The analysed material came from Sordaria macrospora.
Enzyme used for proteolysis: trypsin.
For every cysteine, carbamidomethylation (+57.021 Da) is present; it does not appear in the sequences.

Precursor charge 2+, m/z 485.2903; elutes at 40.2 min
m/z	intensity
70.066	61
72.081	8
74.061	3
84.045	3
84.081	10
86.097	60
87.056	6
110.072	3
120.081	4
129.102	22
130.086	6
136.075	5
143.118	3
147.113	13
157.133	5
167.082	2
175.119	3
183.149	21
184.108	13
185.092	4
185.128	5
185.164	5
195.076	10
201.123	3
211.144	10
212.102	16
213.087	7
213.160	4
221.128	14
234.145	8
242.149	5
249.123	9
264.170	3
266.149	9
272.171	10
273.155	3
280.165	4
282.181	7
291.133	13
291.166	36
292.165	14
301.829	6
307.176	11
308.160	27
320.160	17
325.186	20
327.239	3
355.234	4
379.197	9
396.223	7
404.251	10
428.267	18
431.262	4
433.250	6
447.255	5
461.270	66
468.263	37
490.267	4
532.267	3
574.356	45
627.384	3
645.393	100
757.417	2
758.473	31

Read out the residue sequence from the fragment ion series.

Precursor m/z 485.2903 at 2+ works out to 968.566 Da neutral mass.

Stepping through the y ions from the C-terminus, beginning from water plus a proton (19.018):
y1 147.113: +128.095 = K
y2 234.145: +87.032 = S
y3 291.166: +57.021 = G
y4 404.251: +113.085 = L/I
y5 461.270: +57.019 = G
y6 574.356: +113.086 = L/I
y7 645.393: +71.037 = A
y8 758.473: +113.080 = L/I
Step from the final y ion to the whole peptide (MH+): 211.10 = a gap (could be N + P, in either order)

From the N-terminus, the b series, with one proton (1.007) as its origin:
b2 212.102: +211.095 = a gap (could be N + P, in either order)
b3 325.186: +113.084 = L/I
b4 396.223: +71.037 = A

Putting the steps together: <211.095>LALGLGSK. This is not a full sequence. L is written for L/I.

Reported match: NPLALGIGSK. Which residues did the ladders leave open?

NP weighs 211.096, for the gap of 211.095.
Total: 968.565 Da calculated, 968.566 Da from the precursor.

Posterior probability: 99%
Peaks accounted for:
70.066  imm P
84.081  imm K-NH3
86.097  imm L/I
87.056  a1
129.102  y1-H2O
130.086  y1-NH3
147.113  y1
157.133  internal-LA-CO
183.149  internal-PL-CO
184.108  a2
185.128  internal-LA
195.076  b2-NH3
211.144  internal-PL
212.102  b2
234.145  y2
242.149  internal-ALG
273.155  y3-H2O
282.181  internal-PLA
291.166  y3
307.176  b3-H2O
308.160  b3-NH3
325.186  b3
355.234  internal-LALG
379.197  b4-NH3
396.223  b4
404.251  y4
428.267  y9²⁺
461.270  y5
574.356  y6
627.384  y7-H2O
645.393  y7
758.473  y8